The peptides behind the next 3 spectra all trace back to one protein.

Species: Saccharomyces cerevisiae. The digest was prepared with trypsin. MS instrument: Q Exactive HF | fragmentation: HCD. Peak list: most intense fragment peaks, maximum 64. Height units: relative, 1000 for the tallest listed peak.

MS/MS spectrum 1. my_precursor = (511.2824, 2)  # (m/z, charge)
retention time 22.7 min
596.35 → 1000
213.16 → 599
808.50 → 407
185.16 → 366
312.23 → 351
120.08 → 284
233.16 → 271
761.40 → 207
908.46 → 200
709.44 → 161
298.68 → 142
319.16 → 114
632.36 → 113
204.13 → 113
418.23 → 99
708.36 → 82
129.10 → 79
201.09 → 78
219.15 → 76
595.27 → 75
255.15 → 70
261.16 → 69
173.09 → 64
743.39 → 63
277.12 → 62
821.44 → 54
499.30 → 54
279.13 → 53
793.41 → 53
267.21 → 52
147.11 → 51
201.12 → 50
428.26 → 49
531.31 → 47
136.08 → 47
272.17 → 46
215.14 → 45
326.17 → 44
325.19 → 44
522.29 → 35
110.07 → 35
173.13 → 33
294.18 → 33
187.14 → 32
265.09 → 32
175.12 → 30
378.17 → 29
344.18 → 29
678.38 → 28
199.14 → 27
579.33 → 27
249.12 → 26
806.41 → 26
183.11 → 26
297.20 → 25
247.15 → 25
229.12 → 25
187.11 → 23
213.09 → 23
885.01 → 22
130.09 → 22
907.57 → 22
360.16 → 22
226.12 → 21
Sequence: IFETIVDGK
P(correct): 0.99
Identified fragments: immonium F at 120.08, a2 at 233.16, y7 at 761.40, y3 at 319.16, y6 at 632.36, y2 at 204.13, y4 at 418.23, y1-H2O at 129.10, b2 at 261.16, y7-H2O at 743.39, y1 at 147.11, y5 at 531.31, int(ETI-H2O) at 326.17, int(FET) at 378.17, int(ETI) at 344.18, y2-NH3 at 187.11, y1-NH3 at 130.09, int(FET-H2O) at 360.16

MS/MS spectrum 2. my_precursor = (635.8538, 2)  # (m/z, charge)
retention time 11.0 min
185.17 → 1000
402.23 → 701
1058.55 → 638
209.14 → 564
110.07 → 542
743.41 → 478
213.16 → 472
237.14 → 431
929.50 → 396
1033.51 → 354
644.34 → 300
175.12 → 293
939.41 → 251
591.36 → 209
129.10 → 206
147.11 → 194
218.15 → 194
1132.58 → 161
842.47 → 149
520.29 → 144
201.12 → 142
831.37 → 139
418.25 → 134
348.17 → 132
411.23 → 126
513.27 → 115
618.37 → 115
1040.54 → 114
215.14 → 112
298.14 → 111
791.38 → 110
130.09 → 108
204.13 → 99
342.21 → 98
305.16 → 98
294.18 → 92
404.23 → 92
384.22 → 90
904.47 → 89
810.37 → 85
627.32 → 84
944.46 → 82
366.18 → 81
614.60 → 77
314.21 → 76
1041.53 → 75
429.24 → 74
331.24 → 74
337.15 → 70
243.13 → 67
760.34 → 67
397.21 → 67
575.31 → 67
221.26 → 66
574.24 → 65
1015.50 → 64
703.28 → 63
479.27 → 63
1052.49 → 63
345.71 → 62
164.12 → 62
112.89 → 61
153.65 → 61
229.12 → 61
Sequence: VIESVVNQPTGK
P(correct): 0.99
Identified fragments: a2 at 185.17, y4 at 402.23, y10 at 1058.55, y7 at 743.41, b2 at 213.16, y9 at 929.50, y6 at 644.34, y1-H2O at 129.10, y1 at 147.11, y8 at 842.47, b4-H2O at 411.23, y5-NH3 at 513.27, y10-H2O at 1040.54, int(IE-CO) at 215.14, y1-NH3 at 130.09, y2 at 204.13, y4-H2O at 384.22, y6-NH3 at 627.32, a3 at 314.21, y10-NH3 at 1041.53, b4 at 429.24, int(IE) at 243.13

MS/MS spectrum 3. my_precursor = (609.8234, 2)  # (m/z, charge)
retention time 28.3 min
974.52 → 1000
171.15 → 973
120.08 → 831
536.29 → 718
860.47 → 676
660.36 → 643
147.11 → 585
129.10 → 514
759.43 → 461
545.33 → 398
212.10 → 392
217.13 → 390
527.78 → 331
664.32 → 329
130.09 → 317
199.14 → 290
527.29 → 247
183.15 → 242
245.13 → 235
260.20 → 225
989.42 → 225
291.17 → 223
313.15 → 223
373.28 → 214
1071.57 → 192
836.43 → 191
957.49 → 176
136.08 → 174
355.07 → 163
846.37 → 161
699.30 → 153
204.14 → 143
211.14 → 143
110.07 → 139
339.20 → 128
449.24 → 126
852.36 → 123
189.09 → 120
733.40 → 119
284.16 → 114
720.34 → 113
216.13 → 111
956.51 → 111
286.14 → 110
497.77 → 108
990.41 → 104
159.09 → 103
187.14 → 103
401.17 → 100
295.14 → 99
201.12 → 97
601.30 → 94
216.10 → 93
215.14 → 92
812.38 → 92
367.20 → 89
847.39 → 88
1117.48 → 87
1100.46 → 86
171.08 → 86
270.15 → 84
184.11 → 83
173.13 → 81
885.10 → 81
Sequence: FPNTVDGDLLK
P(correct): 0.99
Identified fragments: y9 at 974.52, immonium F at 120.08, y10^2+ at 536.29, y8 at 860.47, y6 at 660.36, y1 at 147.11, y1-H2O at 129.10, y7 at 759.43, y5 at 545.33, int(PN) at 212.10, a2 at 217.13, y10-NH3^2+ at 527.78, y1-NH3 at 130.09, y10-H2O^2+ at 527.29, b2 at 245.13, y2 at 260.20, int(PNT) at 313.15, y3 at 373.28, y10 at 1071.57, y9-NH3 at 957.49, b8 at 846.37, y9-H2O at 956.51, int(GDL) at 286.14, int(DGDL) at 401.17, int(PNT-H2O) at 295.14, int(TV) at 201.12, parent-NH3^2+ at 601.30, int(NT) at 216.10, int(PN-CO) at 184.11, int(TV-CO) at 173.13

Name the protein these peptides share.
Fatty acid synthase subunit beta (FAS1, P07149).